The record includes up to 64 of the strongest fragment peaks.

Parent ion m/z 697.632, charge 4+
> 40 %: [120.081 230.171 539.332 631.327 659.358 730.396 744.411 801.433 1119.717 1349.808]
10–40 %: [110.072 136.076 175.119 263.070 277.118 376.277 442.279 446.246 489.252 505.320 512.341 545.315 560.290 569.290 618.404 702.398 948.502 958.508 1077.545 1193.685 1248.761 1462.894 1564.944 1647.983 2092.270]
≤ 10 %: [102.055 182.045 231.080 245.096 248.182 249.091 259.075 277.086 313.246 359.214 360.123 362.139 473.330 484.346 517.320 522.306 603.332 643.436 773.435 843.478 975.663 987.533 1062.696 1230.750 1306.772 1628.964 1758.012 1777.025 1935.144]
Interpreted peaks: 376.277 y1 +K[TMT6plex], 505.320 y2 +E, 618.404 y3 +L, 975.663 y4 +K[TMT6plex], 1062.696 y5 +S, 1119.717 y6 +G, 1248.761 y7 +E, 1349.808 y8 +T, 1462.894 y9 +L, 359.214 b1 +[TMT6plex]-E, 446.246 b2 +S, 545.315 b3 +V, 659.358 b4 +N, 730.396 b5 +A, 801.433 b6 +A, 948.502 b7 +F, 1077.545 b8 +E, 1230.750 y7-H2O, 517.320 a3, 702.398 a5, 773.435 a6, 231.080 internal M[Oxidation]T-H2O, 249.091 internal M[Oxidation]T, 259.075 internal EM[Oxidation]-H2O, 277.086 internal EM[Oxidation], 277.118 internal FE, 102.055 immonium E, 120.081 immonium F, 230.171 intact tag
Best match: [TMT6plex]-ESVNAAFEM[Oxidation]TLTEGSK[TMT6plex]LEK[TMT6plex] - confident
Formula: C113[13C]12H206N25[15N]3O40S; Backbone bonds with an ion: 17 of 18; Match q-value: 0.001; Taxon: Homo sapiens; Stretches of unproven order: M9-T10

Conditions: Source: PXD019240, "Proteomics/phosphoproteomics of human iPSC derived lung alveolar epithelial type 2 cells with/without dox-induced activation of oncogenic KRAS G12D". Source species: Homo sapiens. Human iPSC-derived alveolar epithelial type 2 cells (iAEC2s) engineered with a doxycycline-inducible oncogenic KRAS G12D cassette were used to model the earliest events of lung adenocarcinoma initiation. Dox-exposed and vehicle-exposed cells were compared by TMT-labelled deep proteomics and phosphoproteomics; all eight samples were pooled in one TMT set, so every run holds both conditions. The proteins underwent trypsin digestion. Data acquired on Q Exactive HF-X. Multiply charged fragments may be listed at their singly charged m/z, since the data were charge-deconvoluted.